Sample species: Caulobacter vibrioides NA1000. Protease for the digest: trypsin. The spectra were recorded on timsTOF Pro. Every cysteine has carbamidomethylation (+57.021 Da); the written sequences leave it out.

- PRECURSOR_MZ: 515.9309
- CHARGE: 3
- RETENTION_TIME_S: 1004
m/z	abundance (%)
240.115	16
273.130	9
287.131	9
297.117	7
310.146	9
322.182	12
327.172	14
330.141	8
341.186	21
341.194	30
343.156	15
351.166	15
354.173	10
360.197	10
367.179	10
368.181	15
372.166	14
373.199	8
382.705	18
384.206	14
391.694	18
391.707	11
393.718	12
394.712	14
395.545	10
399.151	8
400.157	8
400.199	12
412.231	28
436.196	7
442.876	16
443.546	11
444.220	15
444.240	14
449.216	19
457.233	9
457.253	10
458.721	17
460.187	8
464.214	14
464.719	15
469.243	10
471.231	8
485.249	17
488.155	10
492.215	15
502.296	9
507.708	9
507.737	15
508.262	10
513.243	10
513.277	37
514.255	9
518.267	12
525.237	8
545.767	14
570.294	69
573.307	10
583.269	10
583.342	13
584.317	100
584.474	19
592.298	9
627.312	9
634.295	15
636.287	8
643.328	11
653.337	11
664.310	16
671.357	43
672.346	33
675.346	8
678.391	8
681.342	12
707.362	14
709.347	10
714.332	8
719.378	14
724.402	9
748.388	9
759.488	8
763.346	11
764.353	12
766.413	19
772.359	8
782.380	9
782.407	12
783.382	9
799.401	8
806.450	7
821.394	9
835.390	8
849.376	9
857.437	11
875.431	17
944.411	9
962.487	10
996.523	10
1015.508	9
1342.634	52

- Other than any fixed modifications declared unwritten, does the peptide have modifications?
  The answer is no.

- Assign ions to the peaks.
  y3 +HGK 341.194
y4 +A 412.231
y5 +T 513.277
y6 +G 570.294
y7 +T 671.357
y8 +Q 799.401
y8++ 400.199
y9 +Y 962.487
y12++ +HYV 681.342
b3 +IAH 322.182
b4 +Y 485.249
b5 +V 584.317
b7 +YQ 875.431
b12 1342.634
y7-H2O 653.337
y7-H2O++ 327.172
y8-NH3 782.380
y8-NH3++ 391.694
b7-H2O 857.437
b9-H2O 1015.508
b9-H2O++ 508.262
a4 457.253
int AHY 372.166
int AHYV 471.231

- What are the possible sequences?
  1. IAHYVYQTGTAHGK, probability 99%

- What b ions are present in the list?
  b3, b4, b5, b7 and b12.

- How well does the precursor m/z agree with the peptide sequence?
  -1.7 ppm, based on a calculated m/z of 515.9318.

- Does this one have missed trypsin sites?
  Count: 0.

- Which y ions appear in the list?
  y3, y4, y5, y6, y7, y8, y9 and y12.